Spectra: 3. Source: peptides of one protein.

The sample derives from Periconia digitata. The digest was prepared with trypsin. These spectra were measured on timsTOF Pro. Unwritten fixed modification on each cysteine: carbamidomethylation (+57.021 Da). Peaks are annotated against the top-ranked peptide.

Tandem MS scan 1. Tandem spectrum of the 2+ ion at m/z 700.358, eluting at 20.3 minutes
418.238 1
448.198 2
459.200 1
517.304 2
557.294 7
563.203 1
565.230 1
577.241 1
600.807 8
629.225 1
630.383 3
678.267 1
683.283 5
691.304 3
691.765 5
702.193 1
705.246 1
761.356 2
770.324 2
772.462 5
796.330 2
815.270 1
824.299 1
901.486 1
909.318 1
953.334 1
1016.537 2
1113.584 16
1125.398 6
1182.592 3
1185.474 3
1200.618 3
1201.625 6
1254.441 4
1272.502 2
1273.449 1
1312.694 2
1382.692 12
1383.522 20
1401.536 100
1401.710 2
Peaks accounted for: 418.238: y_4; 517.304: y_5; 630.383: y_6; 772.462: y_8; 1016.537: y_10; 1113.584: y_11; 557.294: y_11(2+); 1200.618: y_12; 600.807: y_12(2+); 770.324: b_8; 1182.592: y_12-H2O
Plausible peptides:
* AQSPDEAALVATAR (prob. 99%)

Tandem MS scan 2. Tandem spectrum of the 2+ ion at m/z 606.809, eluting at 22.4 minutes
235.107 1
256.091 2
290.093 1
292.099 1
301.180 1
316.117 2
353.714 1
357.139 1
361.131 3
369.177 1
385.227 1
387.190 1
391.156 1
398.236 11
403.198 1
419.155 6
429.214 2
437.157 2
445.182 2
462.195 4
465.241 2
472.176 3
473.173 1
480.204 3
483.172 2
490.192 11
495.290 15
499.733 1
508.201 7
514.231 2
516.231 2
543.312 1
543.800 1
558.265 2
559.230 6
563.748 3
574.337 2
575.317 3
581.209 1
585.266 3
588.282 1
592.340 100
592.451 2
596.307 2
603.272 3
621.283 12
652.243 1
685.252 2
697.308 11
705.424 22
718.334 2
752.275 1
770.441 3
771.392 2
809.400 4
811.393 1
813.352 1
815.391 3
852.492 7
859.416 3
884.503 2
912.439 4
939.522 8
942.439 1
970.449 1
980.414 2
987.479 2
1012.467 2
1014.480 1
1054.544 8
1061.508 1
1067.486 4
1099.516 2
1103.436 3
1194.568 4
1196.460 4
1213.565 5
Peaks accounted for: 398.236: y_4; 495.290: y_5; 592.340: y_6; 705.424: y_7; 852.492: y_8; 939.522: y_9; 1054.544: y_10; 361.131: b_4; 508.201: b_5; 621.283: b_6; 718.334: b_7; 815.391: b_8; 912.439: b_9; 575.317: y_6-NH3; 256.091: b_3-H2O; 490.192: b_5-H2O; 603.272: b_6-H2O; 480.204: a_5; 235.107: internal SF
Plausible peptides:
* ASDSFIPPPPGK (prob. 99%)

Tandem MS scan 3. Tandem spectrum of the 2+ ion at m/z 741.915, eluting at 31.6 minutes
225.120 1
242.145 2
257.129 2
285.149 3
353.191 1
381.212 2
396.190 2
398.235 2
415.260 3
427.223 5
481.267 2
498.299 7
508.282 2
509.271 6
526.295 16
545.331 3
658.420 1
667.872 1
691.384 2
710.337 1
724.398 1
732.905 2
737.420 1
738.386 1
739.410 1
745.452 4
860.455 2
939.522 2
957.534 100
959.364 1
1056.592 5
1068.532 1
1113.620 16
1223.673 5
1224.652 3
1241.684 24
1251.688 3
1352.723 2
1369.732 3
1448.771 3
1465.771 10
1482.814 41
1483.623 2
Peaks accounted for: 545.331: y_5; 658.420: y_6; 745.452: y_7; 957.534: y_9; 1056.592: y_10; 1113.620: y_11; 1241.684: y_12; 1369.732: y_13; 242.145: b_2; 427.223: b_4; 526.295: b_5; 738.386: b_7; 1251.688: b_12; 939.522: y_9-H2O; 1223.673: y_12-H2O; 1224.652: y_12-NH3; 1352.723: y_13-NH3; 225.120: b_2-NH3; 508.282: b_5-H2O; 509.271: b_5-NH3; 498.299: a_5; 732.905: p-H2O(2+); 1482.814: p
Plausible peptides:
* LQQGVPDSISLLGR (prob. 99%)

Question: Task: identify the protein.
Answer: Phospholipid-transporting ATPase (PDIGIT_LOCUS1489, A0A9W4U3B6).